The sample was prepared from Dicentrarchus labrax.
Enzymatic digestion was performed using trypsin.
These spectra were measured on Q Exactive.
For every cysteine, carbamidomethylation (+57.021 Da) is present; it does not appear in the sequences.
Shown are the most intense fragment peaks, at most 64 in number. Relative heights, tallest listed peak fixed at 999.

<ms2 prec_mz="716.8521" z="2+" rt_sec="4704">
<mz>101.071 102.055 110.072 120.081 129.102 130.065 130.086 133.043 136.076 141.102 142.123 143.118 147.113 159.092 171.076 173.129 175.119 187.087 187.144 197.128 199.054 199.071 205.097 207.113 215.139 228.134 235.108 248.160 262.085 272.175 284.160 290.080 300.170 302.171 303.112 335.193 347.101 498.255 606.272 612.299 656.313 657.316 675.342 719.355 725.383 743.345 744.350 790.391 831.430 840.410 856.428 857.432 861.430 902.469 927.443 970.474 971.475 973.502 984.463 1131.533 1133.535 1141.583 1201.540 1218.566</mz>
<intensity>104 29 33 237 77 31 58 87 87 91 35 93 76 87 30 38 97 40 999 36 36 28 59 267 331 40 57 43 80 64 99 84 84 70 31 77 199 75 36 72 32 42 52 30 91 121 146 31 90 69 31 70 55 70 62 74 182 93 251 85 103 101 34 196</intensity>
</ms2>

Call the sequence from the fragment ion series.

Neutral mass 1431.690 Da (precursor m/z 716.8521, 2+).

y ladder as read from the C-terminus, with water plus a proton (19.018) as the base:
y1 147.113: +128.095 = K
y2 248.160: +101.047 = T
y3 335.193: +87.033 = S
y4 498.255: +163.062 = Y
y5 612.299: +114.044 = N
y6 725.383: +113.084 = L/I
y7 840.410: +115.027 = D
y8 927.443: +87.033 = S
y9 984.463: +57.020 = G
y10 1131.533: +147.070 = F
y11 1218.566: +87.033 = S
Difference between MH+ and the last y ion: 214.13 = a gap that fits L/I + T (order open)

b ions: N-terminus first, starting mass one proton (1.007):
b2 215.139: +214.132 = a gap that fits L/I + T (order open)
b3 302.171: +87.032 = S

Reading, N- to C-terminus: <gap 214.132>SFGSDLNYSTK (unresolved stretches are given as masses). Any L could be I.

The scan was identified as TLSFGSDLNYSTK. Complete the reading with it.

TL weighs 214.132, for the gap of 214.132.
Peptide mass: 1431.688 Da (calculated).

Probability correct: 99%
Labelled peaks:
m/z 147.113: y(1)
m/z 248.160: y(2)
m/z 335.193: y(3)
m/z 498.255: y(4)
m/z 612.299: y(5)
m/z 725.383: y(6)
m/z 840.410: y(7)
m/z 927.443: y(8)
m/z 984.463: y(9)
m/z 1131.533: y(10)
m/z 1218.566: y(11)
m/z 215.139: b(2)
m/z 302.171: b(3)
m/z 129.102: y(1)-H2O
m/z 130.086: y(1)-NH3
m/z 1201.540: y(11)-NH3
m/z 657.316: y(12)-H2O++
m/z 197.128: b(2)-H2O
m/z 284.160: b(3)-H2O
m/z 187.144: a(2)
m/z 205.097: internal FG
m/z 207.113: internal SF-CO
m/z 228.134: internal LN
m/z 235.108: internal SF
m/z 120.081: imm F
m/z 136.076: imm Y
Apparently also in the isolation window: CEGINISGNFYR [z=2] - y(1) 175.119, b(2) 290.080, b(3) 347.101, y(5) 656.313, y(6) 743.345, y(7) 856.428, y(8) 970.474